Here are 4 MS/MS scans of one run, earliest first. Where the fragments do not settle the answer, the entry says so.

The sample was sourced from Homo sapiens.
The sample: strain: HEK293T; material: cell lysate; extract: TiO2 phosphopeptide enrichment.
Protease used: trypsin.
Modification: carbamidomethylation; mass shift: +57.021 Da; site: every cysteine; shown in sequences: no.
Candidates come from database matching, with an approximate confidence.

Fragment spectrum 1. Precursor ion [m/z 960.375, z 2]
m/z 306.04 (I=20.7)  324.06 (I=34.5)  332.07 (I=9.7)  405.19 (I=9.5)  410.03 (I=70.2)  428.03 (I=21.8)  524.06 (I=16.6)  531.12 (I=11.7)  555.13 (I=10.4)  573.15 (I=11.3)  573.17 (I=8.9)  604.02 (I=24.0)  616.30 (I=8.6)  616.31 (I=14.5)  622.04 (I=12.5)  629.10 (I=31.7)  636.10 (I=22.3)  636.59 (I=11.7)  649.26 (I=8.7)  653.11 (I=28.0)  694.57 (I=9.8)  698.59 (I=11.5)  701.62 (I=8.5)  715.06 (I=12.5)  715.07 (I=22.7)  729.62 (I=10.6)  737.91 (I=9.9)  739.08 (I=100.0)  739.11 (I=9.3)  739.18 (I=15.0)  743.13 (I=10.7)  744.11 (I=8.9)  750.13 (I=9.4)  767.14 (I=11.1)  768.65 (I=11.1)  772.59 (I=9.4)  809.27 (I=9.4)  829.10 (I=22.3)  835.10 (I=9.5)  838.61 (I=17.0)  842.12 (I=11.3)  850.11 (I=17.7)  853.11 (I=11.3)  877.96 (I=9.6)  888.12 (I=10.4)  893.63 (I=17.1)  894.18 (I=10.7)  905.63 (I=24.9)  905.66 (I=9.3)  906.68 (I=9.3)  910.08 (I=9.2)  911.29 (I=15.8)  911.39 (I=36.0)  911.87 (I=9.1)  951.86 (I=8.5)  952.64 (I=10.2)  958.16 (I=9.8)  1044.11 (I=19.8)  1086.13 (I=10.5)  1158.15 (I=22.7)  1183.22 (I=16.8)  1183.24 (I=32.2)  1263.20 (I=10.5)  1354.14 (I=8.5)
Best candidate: KRSEDES(ph)ETEDEEEK (confidence 45%); else KRSEDESET(ph)EDEEEK (confidence 10%)
Positional isomers that this scan does not fully resolve.
Precursor neutral mass: 1918.735 Da
Peak assignments, assuming the first:
m/z 306.04 (I=20.7)(unassigned)  324.06 (I=34.5)(unassigned)  332.07 (I=9.7)(unassigned)  405.19 (I=9.5)(y3)  410.03 (I=70.2)(unassigned)  428.03 (I=21.8)(unassigned)  524.06 (I=16.6)(unassigned)  531.12 (I=11.7)(unassigned)  555.13 (I=10.4)(unassigned)  573.15 (I=11.3)(unassigned)  573.17 (I=8.9)(unassigned)  604.02 (I=24.0)(unassigned)  616.30 (I=8.6)(b5)  616.31 (I=14.5)(unassigned)  622.04 (I=12.5)(unassigned)  629.10 (I=31.7)(unassigned)  636.10 (I=22.3)(unassigned)  636.59 (I=11.7)(unassigned)  649.26 (I=8.7)(y5)  653.11 (I=28.0)(unassigned)  694.57 (I=9.8)(unassigned)  698.59 (I=11.5)(unassigned)  701.62 (I=8.5)(unassigned)  715.06 (I=12.5)(unassigned)  715.07 (I=22.7)(unassigned)  729.62 (I=10.6)(unassigned)  737.91 (I=9.9)(unassigned)  739.08 (I=100.0)(unassigned)  739.11 (I=9.3)(unassigned)  739.18 (I=15.0)(unassigned)  743.13 (I=10.7)(unassigned)  744.11 (I=8.9)(unassigned)  750.13 (I=9.4)(unassigned)  767.14 (I=11.1)(unassigned)  768.65 (I=11.1)(unassigned)  772.59 (I=9.4)(unassigned)  809.27 (I=9.4)(y13-H2O++)  829.10 (I=22.3)(unassigned)  835.10 (I=9.5)(unassigned)  838.61 (I=17.0)(unassigned)  842.12 (I=11.3)(unassigned)  850.11 (I=17.7)(unassigned)  853.11 (I=11.3)(unassigned)  877.96 (I=9.6)(unassigned)  888.12 (I=10.4)(unassigned)  893.63 (I=17.1)(unassigned)  894.18 (I=10.7)(unassigned)  905.63 (I=24.9)(unassigned)  905.66 (I=9.3)(unassigned)  906.68 (I=9.3)(unassigned)  910.08 (I=9.2)(unassigned)  911.29 (I=15.8)(unassigned)  911.39 (I=36.0)(p-H3PO4++)  911.87 (I=9.1)(unassigned)  951.86 (I=8.5)(p-NH3++)  952.64 (I=10.2)(unassigned)  958.16 (I=9.8)(unassigned)  1044.11 (I=19.8)(unassigned)  1086.13 (I=10.5)(unassigned)  1158.15 (I=22.7)(unassigned)  1183.22 (I=16.8)(unassigned)  1183.24 (I=32.2)(unassigned)  1263.20 (I=10.5)(unassigned)  1354.14 (I=8.5)(unassigned)

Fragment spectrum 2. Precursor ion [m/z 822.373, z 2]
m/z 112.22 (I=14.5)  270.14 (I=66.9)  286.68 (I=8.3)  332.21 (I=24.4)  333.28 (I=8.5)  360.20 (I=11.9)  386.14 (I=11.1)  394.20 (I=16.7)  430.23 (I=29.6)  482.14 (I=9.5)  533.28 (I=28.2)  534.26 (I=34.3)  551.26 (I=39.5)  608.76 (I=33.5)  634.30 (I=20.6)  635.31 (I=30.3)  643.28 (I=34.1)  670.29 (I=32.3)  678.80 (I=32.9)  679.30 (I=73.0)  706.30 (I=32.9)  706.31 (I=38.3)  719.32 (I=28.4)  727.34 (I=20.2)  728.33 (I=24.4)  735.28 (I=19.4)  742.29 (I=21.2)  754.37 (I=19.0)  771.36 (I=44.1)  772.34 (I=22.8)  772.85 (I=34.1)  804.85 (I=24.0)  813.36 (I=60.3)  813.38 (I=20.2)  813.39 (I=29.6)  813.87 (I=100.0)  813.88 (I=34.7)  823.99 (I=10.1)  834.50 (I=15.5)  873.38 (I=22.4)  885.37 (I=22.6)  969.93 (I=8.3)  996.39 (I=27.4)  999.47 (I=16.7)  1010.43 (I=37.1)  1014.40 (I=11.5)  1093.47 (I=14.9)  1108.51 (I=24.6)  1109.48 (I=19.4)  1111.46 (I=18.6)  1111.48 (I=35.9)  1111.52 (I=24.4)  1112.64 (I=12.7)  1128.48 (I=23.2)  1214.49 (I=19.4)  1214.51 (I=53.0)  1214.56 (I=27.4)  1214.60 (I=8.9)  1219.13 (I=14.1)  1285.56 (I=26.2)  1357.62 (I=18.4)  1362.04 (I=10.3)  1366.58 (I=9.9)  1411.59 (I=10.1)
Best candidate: TSVAASLY(ph)HTPSDSK (confidence 99%)
Mods: phosphorylation on Y8; Source protein: Probable helicase senataxin (SETX, Q7Z333); Precursor neutral mass: 1642.731 Da
Peak assignments:
m/z 112.22 (I=14.5)(unassigned)  270.14 (I=66.9)(b3-H2O)  286.68 (I=8.3)(unassigned)  332.21 (I=24.4)(unassigned)  333.28 (I=8.5)(unassigned)  360.20 (I=11.9)(unassigned)  386.14 (I=11.1)(unassigned)  394.20 (I=16.7)(unassigned)  430.23 (I=29.6)(b5)  482.14 (I=9.5)(unassigned)  533.28 (I=28.2)(unassigned)  534.26 (I=34.3)(unassigned)  551.26 (I=39.5)(unassigned)  608.76 (I=33.5)(unassigned)  634.30 (I=20.6)(y6)  635.31 (I=30.3)(unassigned)  643.28 (I=34.1)(y11++)  670.29 (I=32.3)(y12-NH3++)  678.80 (I=32.9)(y12++)  679.30 (I=73.0)(unassigned)  706.30 (I=32.9)(unassigned)  706.31 (I=38.3)(unassigned)  719.32 (I=28.4)(y13-H2O++)  727.34 (I=20.2)(unassigned)  728.33 (I=24.4)(y13++)  735.28 (I=19.4)(unassigned)  742.29 (I=21.2)(unassigned)  754.37 (I=19.0)(unassigned)  771.36 (I=44.1)(y7)  772.34 (I=22.8)(unassigned)  772.85 (I=34.1)(unassigned)  804.85 (I=24.0)(unassigned)  813.36 (I=60.3)(p-H2O++)  813.38 (I=20.2)(unassigned)  813.39 (I=29.6)(unassigned)  813.87 (I=100.0)(p-NH3++)  813.88 (I=34.7)(unassigned)  823.99 (I=10.1)(unassigned)  834.50 (I=15.5)(unassigned)  873.38 (I=22.4)(b8)  885.37 (I=22.6)(unassigned)  969.93 (I=8.3)(unassigned)  996.39 (I=27.4)(y8-H2O)  999.47 (I=16.7)(unassigned)  1010.43 (I=37.1)(b9)  1014.40 (I=11.5)(y8)  1093.47 (I=14.9)(b10-H2O)  1108.51 (I=24.6)(unassigned)  1109.48 (I=19.4)(y9-H2O)  1111.46 (I=18.6)(unassigned)  1111.48 (I=35.9)(b10)  1111.52 (I=24.4)(unassigned)  1112.64 (I=12.7)(unassigned)  1128.48 (I=23.2)(unassigned)  1214.49 (I=19.4)(unassigned)  1214.51 (I=53.0)(y10)  1214.56 (I=27.4)(unassigned)  1214.60 (I=8.9)(unassigned)  1219.13 (I=14.1)(unassigned)  1285.56 (I=26.2)(y11)  1357.62 (I=18.4)(unassigned)  1362.04 (I=10.3)(unassigned)  1366.58 (I=9.9)(unassigned)  1411.59 (I=10.1)(unassigned)

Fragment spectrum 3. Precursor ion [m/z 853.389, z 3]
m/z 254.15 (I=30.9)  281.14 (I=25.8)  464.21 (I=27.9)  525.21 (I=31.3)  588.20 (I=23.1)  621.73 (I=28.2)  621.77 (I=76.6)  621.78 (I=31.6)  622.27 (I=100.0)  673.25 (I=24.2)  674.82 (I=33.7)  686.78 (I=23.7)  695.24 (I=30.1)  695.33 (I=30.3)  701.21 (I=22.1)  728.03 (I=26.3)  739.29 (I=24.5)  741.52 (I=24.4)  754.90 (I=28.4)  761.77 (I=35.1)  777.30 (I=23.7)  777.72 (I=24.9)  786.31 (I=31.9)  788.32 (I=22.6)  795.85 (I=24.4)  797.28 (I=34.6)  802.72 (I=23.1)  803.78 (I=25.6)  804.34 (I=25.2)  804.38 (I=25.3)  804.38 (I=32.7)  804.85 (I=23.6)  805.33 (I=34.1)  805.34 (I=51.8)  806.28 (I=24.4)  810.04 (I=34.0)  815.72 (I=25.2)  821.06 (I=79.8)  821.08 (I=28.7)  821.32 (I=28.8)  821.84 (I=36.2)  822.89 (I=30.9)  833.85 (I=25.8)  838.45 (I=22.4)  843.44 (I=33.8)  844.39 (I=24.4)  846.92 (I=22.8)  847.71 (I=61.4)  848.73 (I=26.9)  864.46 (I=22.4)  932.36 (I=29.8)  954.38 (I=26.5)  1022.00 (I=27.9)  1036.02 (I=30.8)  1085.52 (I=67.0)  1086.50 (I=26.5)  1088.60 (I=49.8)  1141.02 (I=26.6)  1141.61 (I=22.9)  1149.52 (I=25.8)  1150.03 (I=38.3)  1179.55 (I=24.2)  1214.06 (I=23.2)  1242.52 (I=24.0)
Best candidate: MEEES(ph)QSQGRDLTLEENQVKK (confidence 55%); else MEEESQS(ph)QGRDLTLEENQVKK (confidence 30%)
Positional isomers that this scan does not fully resolve.
Source protein: Structural maintenance of chromosomes protein 1A (SMC1A, Q14683); Precursor neutral mass: 2557.145 Da
Peak assignments, assuming the first:
m/z 254.15 (I=30.9)(unassigned)  281.14 (I=25.8)(unassigned)  464.21 (I=27.9)(unassigned)  525.21 (I=31.3)(unassigned)  588.20 (I=23.1)(b5-H3PO4)  621.73 (I=28.2)(b10++)  621.77 (I=76.6)(unassigned)  621.78 (I=31.6)(unassigned)  622.27 (I=100.0)(unassigned)  673.25 (I=24.2)(unassigned)  674.82 (I=33.7)(unassigned)  686.78 (I=23.7)(b12-H3PO4++)  695.24 (I=30.1)(unassigned)  695.33 (I=30.3)(unassigned)  701.21 (I=22.1)(unassigned)  728.03 (I=26.3)(unassigned)  739.29 (I=24.5)(unassigned)  741.52 (I=24.4)(unassigned)  754.90 (I=28.4)(unassigned)  761.77 (I=35.1)(unassigned)  777.30 (I=23.7)(b13-H2O++)  777.72 (I=24.9)(unassigned)  786.31 (I=31.9)(b13++)  788.32 (I=22.6)(unassigned)  795.85 (I=24.4)(unassigned)  797.28 (I=34.6)(unassigned)  802.72 (I=23.1)(unassigned)  803.78 (I=25.6)(unassigned)  804.34 (I=25.2)(unassigned)  804.38 (I=25.3)(unassigned)  804.38 (I=32.7)(unassigned)  804.85 (I=23.6)(unassigned)  805.33 (I=34.1)(unassigned)  805.34 (I=51.8)(unassigned)  806.28 (I=24.4)(unassigned)  810.04 (I=34.0)(unassigned)  815.72 (I=25.2)(unassigned)  821.06 (I=79.8)(unassigned)  821.08 (I=28.7)(unassigned)  821.32 (I=28.8)(unassigned)  821.84 (I=36.2)(unassigned)  822.89 (I=30.9)(unassigned)  833.85 (I=25.8)(b14-H2O++)  838.45 (I=22.4)(unassigned)  843.44 (I=33.8)(unassigned)  844.39 (I=24.4)(unassigned)  846.92 (I=22.8)(unassigned)  847.71 (I=61.4)(p-NH3+++)  848.73 (I=26.9)(unassigned)  864.46 (I=22.4)(y15-NH3++)  932.36 (I=29.8)(unassigned)  954.38 (I=26.5)(unassigned)  1022.00 (I=27.9)(unassigned)  1036.02 (I=30.8)(y18-H3PO4++)  1085.52 (I=67.0)(unassigned)  1086.50 (I=26.5)(unassigned)  1088.60 (I=49.8)(y9)  1141.02 (I=26.6)(y19-NH3++)  1141.61 (I=22.9)(unassigned)  1149.52 (I=25.8)(y19++)  1150.03 (I=38.3)(unassigned)  1179.55 (I=24.2)(unassigned)  1214.06 (I=23.2)(y20++)  1242.52 (I=24.0)(unassigned)

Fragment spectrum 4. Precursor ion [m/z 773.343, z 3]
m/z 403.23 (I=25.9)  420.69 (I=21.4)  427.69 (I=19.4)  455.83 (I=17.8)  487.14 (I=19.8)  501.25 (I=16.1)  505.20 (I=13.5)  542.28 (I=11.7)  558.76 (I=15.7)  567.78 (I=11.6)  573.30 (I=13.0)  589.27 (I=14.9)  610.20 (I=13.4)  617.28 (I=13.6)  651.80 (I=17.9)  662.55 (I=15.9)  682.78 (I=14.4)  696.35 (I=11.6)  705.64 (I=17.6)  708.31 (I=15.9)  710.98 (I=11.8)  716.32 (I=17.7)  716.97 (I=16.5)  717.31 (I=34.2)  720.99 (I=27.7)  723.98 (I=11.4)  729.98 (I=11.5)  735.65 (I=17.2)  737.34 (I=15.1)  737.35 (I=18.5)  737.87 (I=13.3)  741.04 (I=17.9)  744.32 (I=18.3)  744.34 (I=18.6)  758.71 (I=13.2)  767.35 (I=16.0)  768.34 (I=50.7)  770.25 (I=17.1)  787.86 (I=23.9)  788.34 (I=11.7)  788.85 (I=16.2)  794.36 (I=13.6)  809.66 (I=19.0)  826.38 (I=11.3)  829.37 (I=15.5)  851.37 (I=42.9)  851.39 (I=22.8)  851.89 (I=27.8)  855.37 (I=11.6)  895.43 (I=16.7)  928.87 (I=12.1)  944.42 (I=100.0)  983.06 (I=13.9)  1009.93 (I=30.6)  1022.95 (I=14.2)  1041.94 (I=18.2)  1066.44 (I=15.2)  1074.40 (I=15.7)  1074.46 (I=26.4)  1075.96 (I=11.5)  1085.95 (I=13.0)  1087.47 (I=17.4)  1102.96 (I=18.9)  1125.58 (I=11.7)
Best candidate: LGEMWNNTAADDKQPY(ph)EKK (confidence 90%)
Mods: phosphorylation on Y16; Source protein: High mobility group protein B1 (HMGB1, P09429); Precursor neutral mass: 2317.007 Da
Peak assignments:
m/z 403.23 (I=25.9)(unassigned)  420.69 (I=21.4)(unassigned)  427.69 (I=19.4)(y6-H2O++)  455.83 (I=17.8)(unassigned)  487.14 (I=19.8)(unassigned)  501.25 (I=16.1)(unassigned)  505.20 (I=13.5)(unassigned)  542.28 (I=11.7)(unassigned)  558.76 (I=15.7)(unassigned)  567.78 (I=11.6)(unassigned)  573.30 (I=13.0)(unassigned)  589.27 (I=14.9)(unassigned)  610.20 (I=13.4)(unassigned)  617.28 (I=13.6)(b5)  651.80 (I=17.9)(unassigned)  662.55 (I=15.9)(unassigned)  682.78 (I=14.4)(unassigned)  696.35 (I=11.6)(unassigned)  705.64 (I=17.6)(unassigned)  708.31 (I=15.9)(unassigned)  710.98 (I=11.8)(unassigned)  716.32 (I=17.7)(unassigned)  716.97 (I=16.5)(unassigned)  717.31 (I=34.2)(unassigned)  720.99 (I=27.7)(unassigned)  723.98 (I=11.4)(unassigned)  729.98 (I=11.5)(unassigned)  735.65 (I=17.2)(y18+++)  737.34 (I=15.1)(y12++)  737.35 (I=18.5)(unassigned)  737.87 (I=13.3)(unassigned)  741.04 (I=17.9)(unassigned)  744.32 (I=18.3)(unassigned)  744.34 (I=18.6)(y5)  758.71 (I=13.2)(unassigned)  767.35 (I=16.0)(p-H2O+++)  768.34 (I=50.7)(unassigned)  770.25 (I=17.1)(unassigned)  787.86 (I=23.9)(b14++)  788.34 (I=11.7)(unassigned)  788.85 (I=16.2)(unassigned)  794.36 (I=13.6)(y13++)  809.66 (I=19.0)(unassigned)  826.38 (I=11.3)(unassigned)  829.37 (I=15.5)(unassigned)  851.37 (I=42.9)(y14++)  851.39 (I=22.8)(unassigned)  851.89 (I=27.8)(unassigned)  855.37 (I=11.6)(y6-NH3)  895.43 (I=16.7)(unassigned)  928.87 (I=12.1)(unassigned)  944.42 (I=100.0)(y15++)  983.06 (I=13.9)(unassigned)  1009.93 (I=30.6)(y16++)  1022.95 (I=14.2)(unassigned)  1041.94 (I=18.2)(unassigned)  1066.44 (I=15.2)(unassigned)  1074.40 (I=15.7)(unassigned)  1074.46 (I=26.4)(y17++)  1075.96 (I=11.5)(unassigned)  1085.95 (I=13.0)(unassigned)  1087.47 (I=17.4)(unassigned)  1102.96 (I=18.9)(y18++)  1125.58 (I=11.7)(unassigned)